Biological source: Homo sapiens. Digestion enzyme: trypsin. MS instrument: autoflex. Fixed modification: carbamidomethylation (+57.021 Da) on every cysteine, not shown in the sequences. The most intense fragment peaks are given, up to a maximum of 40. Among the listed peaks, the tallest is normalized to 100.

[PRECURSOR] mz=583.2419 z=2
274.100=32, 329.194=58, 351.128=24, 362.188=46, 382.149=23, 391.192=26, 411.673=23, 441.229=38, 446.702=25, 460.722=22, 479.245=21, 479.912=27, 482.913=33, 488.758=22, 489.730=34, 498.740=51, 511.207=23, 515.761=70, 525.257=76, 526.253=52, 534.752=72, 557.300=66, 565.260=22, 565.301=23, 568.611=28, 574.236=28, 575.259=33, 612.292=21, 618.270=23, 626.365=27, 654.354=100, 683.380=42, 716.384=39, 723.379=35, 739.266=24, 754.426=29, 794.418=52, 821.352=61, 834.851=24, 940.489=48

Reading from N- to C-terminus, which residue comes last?
Arginine, i.e. R.

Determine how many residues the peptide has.
Length: 11 residues.

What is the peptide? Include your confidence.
{"ADSAS(+79.97)PDLGPR": "high, 99%"}

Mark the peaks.
274.100 (b3), 329.194 (y3), 362.188 (y7-H3PO4²⁺), 441.229 (y9-H3PO4²⁺), 446.702 (y8²⁺), 498.740 (y10-H3PO4²⁺), 511.207 (b6-H3PO4), 557.300 (y5), 574.236 (precursor-H2O²⁺), 654.354 (y6), 723.379 (y7-H3PO4), 794.418 (y8-H3PO4), 821.352 (y7)

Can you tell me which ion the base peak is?
m/z 654.354 is assigned as y6, that is, the last 6 residues (PDLGPR), charge 1+.